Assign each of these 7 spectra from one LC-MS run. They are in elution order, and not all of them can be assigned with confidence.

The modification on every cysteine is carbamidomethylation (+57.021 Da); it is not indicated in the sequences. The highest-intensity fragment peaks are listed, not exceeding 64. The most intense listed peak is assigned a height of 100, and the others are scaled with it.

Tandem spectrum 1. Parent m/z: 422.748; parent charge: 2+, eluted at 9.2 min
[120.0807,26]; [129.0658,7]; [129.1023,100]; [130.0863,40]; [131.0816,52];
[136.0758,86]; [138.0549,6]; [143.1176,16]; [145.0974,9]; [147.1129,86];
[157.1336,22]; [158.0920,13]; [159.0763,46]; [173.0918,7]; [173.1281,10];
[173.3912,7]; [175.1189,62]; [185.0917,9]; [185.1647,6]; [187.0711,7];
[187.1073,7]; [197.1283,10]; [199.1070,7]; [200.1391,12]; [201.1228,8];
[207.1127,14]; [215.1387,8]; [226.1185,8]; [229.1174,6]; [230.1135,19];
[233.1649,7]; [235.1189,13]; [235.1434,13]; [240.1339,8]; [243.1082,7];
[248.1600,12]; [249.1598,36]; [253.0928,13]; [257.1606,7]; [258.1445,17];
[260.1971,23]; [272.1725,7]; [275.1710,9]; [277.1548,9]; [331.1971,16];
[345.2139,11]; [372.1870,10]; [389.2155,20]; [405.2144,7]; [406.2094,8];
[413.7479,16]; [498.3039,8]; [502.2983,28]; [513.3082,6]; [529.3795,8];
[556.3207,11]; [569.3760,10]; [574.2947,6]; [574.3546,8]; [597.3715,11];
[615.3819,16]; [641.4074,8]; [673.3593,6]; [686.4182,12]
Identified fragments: 129.1023 y1-H2O, 130.0863 y1-NH3, 131.0816 a2, 147.1129 y1, 159.0763 b2, 230.1135 b3, 257.1606 y2-H2O, 258.1445 y2-NH3, 275.1710 y2, 372.1870 y3-NH3, 389.2155 y3, 502.2983 y4, 615.3819 y5, 686.4182 y6
Peptide: SAALINQK (95%)

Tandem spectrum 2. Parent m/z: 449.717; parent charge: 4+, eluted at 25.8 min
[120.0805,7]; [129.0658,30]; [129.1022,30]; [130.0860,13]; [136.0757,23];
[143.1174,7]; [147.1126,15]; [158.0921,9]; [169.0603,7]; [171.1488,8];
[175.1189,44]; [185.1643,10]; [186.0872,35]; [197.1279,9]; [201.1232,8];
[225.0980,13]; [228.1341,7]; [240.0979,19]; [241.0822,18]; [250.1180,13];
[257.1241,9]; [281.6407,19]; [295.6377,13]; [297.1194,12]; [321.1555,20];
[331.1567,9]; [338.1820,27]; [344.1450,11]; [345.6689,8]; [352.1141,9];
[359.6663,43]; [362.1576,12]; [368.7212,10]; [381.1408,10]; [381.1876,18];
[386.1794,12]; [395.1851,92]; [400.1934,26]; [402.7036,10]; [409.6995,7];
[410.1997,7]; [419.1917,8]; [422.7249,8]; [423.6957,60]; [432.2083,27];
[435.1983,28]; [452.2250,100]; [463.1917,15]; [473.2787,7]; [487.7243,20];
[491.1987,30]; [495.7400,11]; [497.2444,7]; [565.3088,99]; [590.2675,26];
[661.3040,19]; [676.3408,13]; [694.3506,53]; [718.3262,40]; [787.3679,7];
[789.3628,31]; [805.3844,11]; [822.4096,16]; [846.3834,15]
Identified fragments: 129.0658 internal AG, 136.0757 immonium Y, 158.0921 y1-NH3, 175.1189 y1, 186.0872 internal GQ, 225.0980 b2, 228.1341 internal IN, 257.1241 internal QQ, 295.6377 b5++, 321.1555 y2-NH3, 331.1567 b6++, 338.1820 y2, 344.1450 b3-H2O, 359.6663 b7++, 362.1576 b3, 386.1794 b8-H2O++, 395.1851 b8++, 402.7036 y6-H2O++, 423.6957 b9++, 435.1983 y3-NH3, 452.2250 y3, 487.7243 b10++, 491.1987 b4, 495.7400 y8-NH3++, 565.3088 y4, 590.2675 b5, 661.3040 b6, 676.3408 y5-H2O, 694.3506 y5, 718.3262 b7, 789.3628 b8, 805.3844 y6-NH3, 822.4096 y6, 846.3834 b9
Peptide: SHHEVAGAGQQEINYR (99%)

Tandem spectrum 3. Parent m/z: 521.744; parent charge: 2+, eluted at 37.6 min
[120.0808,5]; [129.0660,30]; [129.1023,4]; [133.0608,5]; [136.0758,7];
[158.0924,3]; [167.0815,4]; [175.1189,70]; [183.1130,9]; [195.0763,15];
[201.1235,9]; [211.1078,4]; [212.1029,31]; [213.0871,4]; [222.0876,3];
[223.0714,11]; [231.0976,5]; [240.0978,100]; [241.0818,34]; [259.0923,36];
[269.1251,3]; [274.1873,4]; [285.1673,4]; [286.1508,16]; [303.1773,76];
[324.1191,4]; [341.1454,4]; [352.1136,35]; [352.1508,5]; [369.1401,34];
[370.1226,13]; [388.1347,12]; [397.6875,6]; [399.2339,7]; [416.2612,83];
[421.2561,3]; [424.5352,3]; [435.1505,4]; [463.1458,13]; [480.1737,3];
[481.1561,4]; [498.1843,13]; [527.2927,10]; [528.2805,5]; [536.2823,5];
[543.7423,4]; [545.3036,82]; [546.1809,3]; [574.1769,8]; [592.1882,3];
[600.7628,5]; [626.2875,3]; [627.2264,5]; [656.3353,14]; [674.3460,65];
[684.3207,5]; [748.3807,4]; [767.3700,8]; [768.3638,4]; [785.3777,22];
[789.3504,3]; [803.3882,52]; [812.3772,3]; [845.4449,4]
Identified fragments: 158.0924 y1-NH3, 175.1189 y1, 212.1029 a2, 222.0876 b2-H2O, 223.0714 b2-NH3, 231.0976 internal EE-CO, 240.0978 b2, 241.0818 internal EE-H2O, 259.0923 internal EE, 285.1673 y2-H2O, 286.1508 y2-NH3, 303.1773 y2, 341.1454 a3, 352.1136 b3-NH3, 369.1401 b3, 370.1226 internal EEE-H2O, 388.1347 internal EEE, 399.2339 y3-NH3, 416.2612 y3, 480.1737 b4-H2O, 481.1561 b4-NH3, 498.1843 b4, 527.2927 y4-H2O, 528.2805 y4-NH3, 545.3036 y4, 627.2264 b5, 656.3353 y5-H2O, 674.3460 y5, 785.3777 y6-H2O, 803.3882 y6
Peptide: (pyro)-QQEEELQR (99%)

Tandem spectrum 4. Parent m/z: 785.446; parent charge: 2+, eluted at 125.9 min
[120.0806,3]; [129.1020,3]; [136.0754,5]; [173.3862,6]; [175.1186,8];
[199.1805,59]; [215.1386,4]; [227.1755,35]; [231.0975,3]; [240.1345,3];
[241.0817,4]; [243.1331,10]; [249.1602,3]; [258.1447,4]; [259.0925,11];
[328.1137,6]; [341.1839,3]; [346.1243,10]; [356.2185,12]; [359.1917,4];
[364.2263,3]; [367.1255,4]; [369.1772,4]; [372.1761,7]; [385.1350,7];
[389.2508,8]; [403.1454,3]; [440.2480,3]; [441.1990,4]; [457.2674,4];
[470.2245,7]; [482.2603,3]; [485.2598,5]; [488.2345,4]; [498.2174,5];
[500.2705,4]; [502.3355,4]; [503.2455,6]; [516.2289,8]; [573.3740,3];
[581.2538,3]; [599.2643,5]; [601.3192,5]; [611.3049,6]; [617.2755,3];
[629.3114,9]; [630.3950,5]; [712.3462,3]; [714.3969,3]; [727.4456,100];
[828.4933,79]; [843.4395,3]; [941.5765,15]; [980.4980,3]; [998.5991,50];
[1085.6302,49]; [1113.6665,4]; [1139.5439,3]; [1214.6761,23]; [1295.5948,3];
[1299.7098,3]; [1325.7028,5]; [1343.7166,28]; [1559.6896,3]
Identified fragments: 129.1020 y1-H2O, 215.1386 a2, 243.1331 b2, 356.2185 b3, 502.3355 y4, 630.3950 y5, 727.4456 y6, 843.4395 b8, 998.5991 y9, 1214.6761 y11
Peptide: ELLDTVTAPQKNLK (50%) / other (50%)

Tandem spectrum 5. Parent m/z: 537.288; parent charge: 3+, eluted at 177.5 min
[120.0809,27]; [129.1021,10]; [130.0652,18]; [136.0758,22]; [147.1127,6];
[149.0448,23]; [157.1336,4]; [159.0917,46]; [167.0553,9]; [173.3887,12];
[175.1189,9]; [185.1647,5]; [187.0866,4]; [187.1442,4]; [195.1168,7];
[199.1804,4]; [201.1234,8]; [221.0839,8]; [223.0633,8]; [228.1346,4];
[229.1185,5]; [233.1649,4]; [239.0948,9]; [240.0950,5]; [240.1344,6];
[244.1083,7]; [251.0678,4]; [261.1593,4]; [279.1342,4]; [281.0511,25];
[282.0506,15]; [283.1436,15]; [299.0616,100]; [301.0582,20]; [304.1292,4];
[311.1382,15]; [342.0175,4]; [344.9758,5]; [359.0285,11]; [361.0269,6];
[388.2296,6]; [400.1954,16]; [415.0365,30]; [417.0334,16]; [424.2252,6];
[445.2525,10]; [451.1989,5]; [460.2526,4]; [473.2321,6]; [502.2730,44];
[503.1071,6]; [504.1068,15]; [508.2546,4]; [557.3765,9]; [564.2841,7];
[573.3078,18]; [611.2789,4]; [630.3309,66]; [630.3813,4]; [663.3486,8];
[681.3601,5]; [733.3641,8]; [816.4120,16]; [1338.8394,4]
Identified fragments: 120.0809 immonium F, 136.0758 immonium Y, 159.0917 immonium W, 175.1189 y1, 233.1649 internal FI-CO, 244.1083 internal WG, 261.1593 internal FI, 283.1436 a2, 311.1382 b2, 388.2296 y4, 400.1954 y9-NH3++, 424.2252 b3, 445.2525 y5, 502.2730 y6, 573.3078 y7, 630.3309 y8, 663.3486 b6-H2O, 681.3601 b6, 816.4120 y9
Peptide: YFIVSAIWGAGGGGVR (99%)

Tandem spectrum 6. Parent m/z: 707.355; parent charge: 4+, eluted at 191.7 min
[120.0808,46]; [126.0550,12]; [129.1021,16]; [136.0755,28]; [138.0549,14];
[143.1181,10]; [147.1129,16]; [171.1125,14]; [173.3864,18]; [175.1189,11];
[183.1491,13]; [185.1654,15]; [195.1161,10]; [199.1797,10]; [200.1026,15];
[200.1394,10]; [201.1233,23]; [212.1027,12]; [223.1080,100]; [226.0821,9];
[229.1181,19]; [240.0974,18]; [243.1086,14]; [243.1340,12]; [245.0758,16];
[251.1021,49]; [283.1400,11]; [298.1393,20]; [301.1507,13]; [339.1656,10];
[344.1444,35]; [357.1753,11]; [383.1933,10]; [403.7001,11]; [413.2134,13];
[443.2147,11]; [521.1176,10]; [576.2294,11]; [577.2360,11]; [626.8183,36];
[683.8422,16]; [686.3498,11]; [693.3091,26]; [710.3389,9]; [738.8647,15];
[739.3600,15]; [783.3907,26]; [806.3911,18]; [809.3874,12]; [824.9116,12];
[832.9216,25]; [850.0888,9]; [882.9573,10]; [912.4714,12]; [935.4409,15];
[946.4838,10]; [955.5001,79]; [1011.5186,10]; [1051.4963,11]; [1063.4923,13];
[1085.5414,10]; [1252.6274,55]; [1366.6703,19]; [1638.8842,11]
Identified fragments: 120.0808 immonium F, 129.1021 y1-H2O, 136.0755 immonium Y, 143.1181 internal VA-CO, 147.1129 y1, 171.1125 internal VA, 200.1026 internal AQ, 201.1233 internal EV-CO, 212.1027 internal NP, 223.1080 a2, 229.1181 internal EV, 243.1086 internal QN, 243.1340 internal IE, 245.0758 internal DE, 251.1021 b2, 283.1400 internal NPA, 298.1393 internal PAE, 339.1656 internal EQV-H2O, 344.1444 internal VDE, 357.1753 internal EQV, 413.2134 internal VAQN, 443.2147 internal VDEV, 576.2294 b5-H2O, 626.8183 y11++, 683.8422 y12++, 693.3091 b6, 738.8647 y13-H2O++, 739.3600 y13-NH3++, 783.3907 y14++, 806.3911 b7, 832.9216 y15++, 935.4409 b8, 946.4838 y17++, 955.5001 y8, 1063.4923 b9, 1252.6274 y11, 1366.6703 y12
Peptide: SYVDEVIEQVVAQNPAEPEFHQAVK (90%)

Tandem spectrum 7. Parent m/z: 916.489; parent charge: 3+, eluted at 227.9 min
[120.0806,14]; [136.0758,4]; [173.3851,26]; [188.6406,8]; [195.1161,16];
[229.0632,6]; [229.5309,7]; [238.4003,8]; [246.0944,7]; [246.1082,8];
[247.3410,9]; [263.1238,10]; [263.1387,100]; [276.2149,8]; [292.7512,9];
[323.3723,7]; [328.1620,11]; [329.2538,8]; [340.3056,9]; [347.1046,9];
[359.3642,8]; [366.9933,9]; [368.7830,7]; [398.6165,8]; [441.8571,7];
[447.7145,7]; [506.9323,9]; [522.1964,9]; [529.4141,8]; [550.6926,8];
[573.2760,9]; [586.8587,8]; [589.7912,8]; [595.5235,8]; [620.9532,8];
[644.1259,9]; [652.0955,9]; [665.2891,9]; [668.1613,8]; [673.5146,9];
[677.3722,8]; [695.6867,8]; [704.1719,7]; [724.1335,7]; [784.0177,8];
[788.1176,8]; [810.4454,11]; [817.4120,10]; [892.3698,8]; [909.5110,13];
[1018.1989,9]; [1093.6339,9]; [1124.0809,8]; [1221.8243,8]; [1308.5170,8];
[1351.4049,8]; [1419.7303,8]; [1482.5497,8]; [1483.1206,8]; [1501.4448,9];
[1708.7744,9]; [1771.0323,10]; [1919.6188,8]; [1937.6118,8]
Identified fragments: nothing assigned
Peptide: no peptide assigned

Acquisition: Label-free metaproteomics of stool microbes from healthy volunteers and ulcerative colitis patients, run in parallel with 16S rRNA sequencing, to find proteins differing between the groups. A subset of samples was also enriched with a biotinylated fluorophosphonate probe to profile active serine hydrolases. Sample conditions: organism: human gut microbiota; material: fecal microbes (stool). Protease used: trypsin. MS instrument: Orbitrap Fusion | fragmentation: HCD.